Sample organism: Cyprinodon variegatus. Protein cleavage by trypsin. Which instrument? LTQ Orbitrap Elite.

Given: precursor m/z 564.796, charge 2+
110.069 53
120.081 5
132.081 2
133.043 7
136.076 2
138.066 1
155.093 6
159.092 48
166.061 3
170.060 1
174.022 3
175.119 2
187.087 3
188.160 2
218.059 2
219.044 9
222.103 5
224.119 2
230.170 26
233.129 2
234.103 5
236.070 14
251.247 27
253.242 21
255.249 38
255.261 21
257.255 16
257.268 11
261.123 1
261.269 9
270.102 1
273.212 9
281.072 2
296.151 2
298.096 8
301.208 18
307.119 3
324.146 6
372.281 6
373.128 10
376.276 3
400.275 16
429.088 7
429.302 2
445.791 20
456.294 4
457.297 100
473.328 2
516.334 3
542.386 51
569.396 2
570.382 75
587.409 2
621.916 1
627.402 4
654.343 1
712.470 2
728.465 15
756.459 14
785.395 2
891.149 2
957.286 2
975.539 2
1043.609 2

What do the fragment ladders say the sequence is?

For precursor m/z 564.796 and charge 2+: neutral mass 1127.577 Da.

b ions in order from the N-terminus, measured from a proton (1.007):
b1 301.208: +300.201 = A with the terminal +229.16
b2 400.275: +99.067 = V
b3 457.297: +57.022 = G
b4 570.382: +113.085 = L/I
b5 756.459: +186.077 = W
Remaining mass between the last b ion and MH+ - H2O: 354.12 = a gap, not read here

The steps fix (+229.16)-AVGLW[354.12], where a mass stands for residues that they leave open. I and L are not distinguished.

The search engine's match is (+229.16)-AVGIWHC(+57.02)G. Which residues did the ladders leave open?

The gap of 354.12 is HC(+57.02)G, calculated 354.111.
The peptide's calculated mass is 1127.575 Da.

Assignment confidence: confident, 98%
Marked peaks:
110.069: imm. H
133.043: imm. C(cam)
159.092: imm. W
218.059: y2-18
230.170: whole tag
236.070: y2
270.102: HC(+57.02)-28 internal
273.212: a1
296.151: WH-28 internal
298.096: HC(+57.02) internal
301.208: b1
324.146: WH internal
372.281: a2
373.128: y3
400.275: b2
429.302: a3
457.297: b3
542.386: a4
570.382: b4
728.465: a5
756.459: b5